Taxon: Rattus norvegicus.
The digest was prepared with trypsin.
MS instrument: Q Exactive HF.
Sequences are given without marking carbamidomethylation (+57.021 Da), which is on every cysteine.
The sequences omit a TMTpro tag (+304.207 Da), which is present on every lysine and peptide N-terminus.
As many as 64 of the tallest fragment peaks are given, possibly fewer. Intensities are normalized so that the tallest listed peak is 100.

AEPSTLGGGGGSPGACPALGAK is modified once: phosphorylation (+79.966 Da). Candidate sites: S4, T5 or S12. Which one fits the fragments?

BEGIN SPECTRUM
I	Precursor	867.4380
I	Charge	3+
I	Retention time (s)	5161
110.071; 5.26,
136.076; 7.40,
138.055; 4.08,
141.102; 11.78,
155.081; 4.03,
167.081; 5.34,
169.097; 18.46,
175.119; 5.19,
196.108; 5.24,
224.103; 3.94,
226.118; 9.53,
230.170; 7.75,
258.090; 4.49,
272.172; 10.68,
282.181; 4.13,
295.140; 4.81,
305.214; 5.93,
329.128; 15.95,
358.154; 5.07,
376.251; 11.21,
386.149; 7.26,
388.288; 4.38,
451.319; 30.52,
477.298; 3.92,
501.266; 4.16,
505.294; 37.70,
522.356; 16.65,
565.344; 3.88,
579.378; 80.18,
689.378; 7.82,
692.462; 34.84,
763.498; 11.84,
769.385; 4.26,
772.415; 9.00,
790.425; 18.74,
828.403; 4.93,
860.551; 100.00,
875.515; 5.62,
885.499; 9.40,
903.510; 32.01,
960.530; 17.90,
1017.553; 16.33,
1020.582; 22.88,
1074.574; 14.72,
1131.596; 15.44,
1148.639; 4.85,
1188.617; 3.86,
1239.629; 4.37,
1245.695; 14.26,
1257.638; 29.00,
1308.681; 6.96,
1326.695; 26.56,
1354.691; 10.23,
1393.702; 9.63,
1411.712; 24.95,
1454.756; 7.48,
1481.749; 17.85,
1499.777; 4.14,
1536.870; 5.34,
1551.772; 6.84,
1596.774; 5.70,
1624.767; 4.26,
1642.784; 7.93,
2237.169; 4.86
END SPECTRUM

AEPSTLGGGGGS[Phospho]PGACPALGAK, modified at S12. S12 fits b5 at 790.425, b6 at 903.510 and b7 at 960.530; the alternative, T5, fails to. Evidence: b5 at 790.425, b6 at 903.510 and b7 at 960.530. Fits S12. Does not fit S4.

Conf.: 0.99
Identified fragments:
mz,ion
141.102,internal PA-CO
155.081,internal PG
169.097,internal PA
226.118,internal PGA
258.090,internal CP
282.181,internal PAL
305.214,tag ion
329.128,internal ACP
376.251,b1
386.149,internal PGAC
451.319,y1
477.298,a2
505.294,b2
522.356,y2
579.378,y3
689.378,b4
692.462,y4
763.498,y5
772.415,b5-H2O
790.425,b5
860.551,y6
875.515,a6
885.499,b6-H2O
903.510,b6
960.530,b7
1017.553,b8
1020.582,y7
1074.574,b9
1131.596,b10
1148.639,y9
1188.617,b11
1245.695,y10
1257.638,b12-H3PO4
1354.691,b13-H3PO4
1411.712,b14-H3PO4
1642.784,b16-H3PO4